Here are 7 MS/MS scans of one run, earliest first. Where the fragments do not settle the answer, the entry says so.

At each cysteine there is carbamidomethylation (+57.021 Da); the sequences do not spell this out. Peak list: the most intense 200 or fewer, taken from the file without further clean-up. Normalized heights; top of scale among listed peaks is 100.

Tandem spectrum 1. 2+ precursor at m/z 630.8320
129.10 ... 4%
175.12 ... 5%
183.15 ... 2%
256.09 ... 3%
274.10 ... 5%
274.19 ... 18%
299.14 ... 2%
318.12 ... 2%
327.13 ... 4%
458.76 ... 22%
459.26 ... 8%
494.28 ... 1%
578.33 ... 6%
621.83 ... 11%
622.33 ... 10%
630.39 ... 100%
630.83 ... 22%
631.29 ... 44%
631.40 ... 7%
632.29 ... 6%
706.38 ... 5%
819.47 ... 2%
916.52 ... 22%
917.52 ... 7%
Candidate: EGSAPLQSTSRK
ID confidence: very likely, 90%
Fragment assignments: 129.10: y1-H2O, 256.09: b3-H2O, 274.10: b3, 327.13: b4-H2O, 458.76: y8^2, 459.26: y8^2 13C, 494.28: y9^2, 578.33: y5, 621.83: prec-H2O^2, 622.33: prec-H2O^2 13C, 630.83: prec^2, 706.38: y6, 819.47: y7, 916.52: y8, 917.52: y8 13C

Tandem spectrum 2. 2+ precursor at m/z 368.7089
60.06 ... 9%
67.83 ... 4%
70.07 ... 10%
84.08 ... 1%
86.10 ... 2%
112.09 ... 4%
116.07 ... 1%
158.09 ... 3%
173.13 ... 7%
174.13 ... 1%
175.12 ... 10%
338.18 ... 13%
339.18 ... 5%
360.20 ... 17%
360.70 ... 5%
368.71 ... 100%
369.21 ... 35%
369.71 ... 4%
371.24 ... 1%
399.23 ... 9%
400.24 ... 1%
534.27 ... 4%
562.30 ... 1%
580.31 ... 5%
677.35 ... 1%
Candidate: not identified

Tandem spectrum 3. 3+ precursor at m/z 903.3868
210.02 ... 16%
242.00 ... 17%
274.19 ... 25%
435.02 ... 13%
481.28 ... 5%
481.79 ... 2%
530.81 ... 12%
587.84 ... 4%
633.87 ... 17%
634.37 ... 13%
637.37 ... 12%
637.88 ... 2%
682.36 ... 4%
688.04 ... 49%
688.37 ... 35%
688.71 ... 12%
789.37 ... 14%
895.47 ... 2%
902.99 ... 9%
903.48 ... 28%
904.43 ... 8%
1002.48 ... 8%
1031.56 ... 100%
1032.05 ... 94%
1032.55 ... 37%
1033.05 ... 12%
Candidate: no reliable match

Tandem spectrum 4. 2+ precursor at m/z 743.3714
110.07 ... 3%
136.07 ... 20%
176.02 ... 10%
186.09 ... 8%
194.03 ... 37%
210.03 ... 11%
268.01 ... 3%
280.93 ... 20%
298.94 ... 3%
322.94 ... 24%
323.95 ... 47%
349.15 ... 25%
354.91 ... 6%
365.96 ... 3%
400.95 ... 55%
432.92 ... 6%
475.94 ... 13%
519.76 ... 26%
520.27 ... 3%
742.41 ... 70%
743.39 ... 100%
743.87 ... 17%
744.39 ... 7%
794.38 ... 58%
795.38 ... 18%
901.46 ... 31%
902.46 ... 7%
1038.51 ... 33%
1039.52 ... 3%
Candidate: NAYVHGAWNLGQR
ID confidence: very likely, 90%
Fragment assignments: 110.07: immonium H, 136.07: immonium Y, 186.09: b2, 349.15: b3, 519.76: y9^2, 901.46: y8, 1038.51: y9, 1039.52: y9 13C

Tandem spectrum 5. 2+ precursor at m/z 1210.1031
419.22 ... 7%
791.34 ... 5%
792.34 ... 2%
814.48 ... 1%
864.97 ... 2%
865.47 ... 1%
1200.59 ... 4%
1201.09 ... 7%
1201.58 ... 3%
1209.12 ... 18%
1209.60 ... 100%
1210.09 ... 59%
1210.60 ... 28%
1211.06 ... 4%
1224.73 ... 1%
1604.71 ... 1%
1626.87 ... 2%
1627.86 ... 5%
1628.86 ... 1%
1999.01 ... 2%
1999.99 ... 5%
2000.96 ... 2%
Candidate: unknown

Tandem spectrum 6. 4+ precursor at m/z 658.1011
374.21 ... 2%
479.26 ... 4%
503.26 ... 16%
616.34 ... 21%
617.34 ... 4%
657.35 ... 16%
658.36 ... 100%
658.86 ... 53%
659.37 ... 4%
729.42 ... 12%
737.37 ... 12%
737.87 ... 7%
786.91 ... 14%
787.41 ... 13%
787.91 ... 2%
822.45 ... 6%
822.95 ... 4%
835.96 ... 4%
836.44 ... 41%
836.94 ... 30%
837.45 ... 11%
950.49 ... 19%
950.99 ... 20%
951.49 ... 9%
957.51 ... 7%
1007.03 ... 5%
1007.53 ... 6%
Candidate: unidentified

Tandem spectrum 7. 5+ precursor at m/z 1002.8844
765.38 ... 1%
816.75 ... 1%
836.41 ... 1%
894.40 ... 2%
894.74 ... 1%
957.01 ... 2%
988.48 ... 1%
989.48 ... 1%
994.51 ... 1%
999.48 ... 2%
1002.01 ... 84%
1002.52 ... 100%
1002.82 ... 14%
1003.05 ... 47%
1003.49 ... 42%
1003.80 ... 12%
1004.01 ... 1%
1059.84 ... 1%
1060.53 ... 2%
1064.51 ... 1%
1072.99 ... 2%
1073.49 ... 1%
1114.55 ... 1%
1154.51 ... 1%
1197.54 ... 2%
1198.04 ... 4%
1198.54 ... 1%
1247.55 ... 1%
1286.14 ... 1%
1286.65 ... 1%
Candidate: not identified

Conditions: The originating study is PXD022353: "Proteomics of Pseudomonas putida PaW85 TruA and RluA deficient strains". The biological source of the sample is Pseudomonas putida KT2440. Conditions of this sample: strain: PaW85 (KT2440 isogenic); material: whole cells; genotype: wild type; medium: M9 glucose + casamino acids; time: mid-log phase. Enzyme used for proteolysis: trypsin. The instrument used was LTQ Orbitrap XL.